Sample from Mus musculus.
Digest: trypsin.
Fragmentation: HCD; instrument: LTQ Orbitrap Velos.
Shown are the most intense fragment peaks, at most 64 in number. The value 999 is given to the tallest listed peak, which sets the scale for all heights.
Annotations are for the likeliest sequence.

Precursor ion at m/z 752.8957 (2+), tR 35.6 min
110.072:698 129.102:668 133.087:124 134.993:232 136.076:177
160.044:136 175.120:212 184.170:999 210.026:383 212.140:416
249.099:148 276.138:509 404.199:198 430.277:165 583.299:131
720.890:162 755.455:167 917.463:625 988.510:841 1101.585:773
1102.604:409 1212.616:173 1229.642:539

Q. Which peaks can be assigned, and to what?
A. y1 +R (175.120); y4 +ALA (430.277); y8 (917.463); y9 +A (988.510); y10 +L (1101.585); y11 +Q (1229.642); b2 +M[Oxidation]K (276.138); b3 +Q (404.199); y11-17 (1212.616); b2-64 (212.140); precursor-64^2+ (720.890)

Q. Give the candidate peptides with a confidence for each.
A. {"M[Oxidation]KQLAEQTEALAR": "99%"}

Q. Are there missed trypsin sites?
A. Yes: after K2 (1 in all).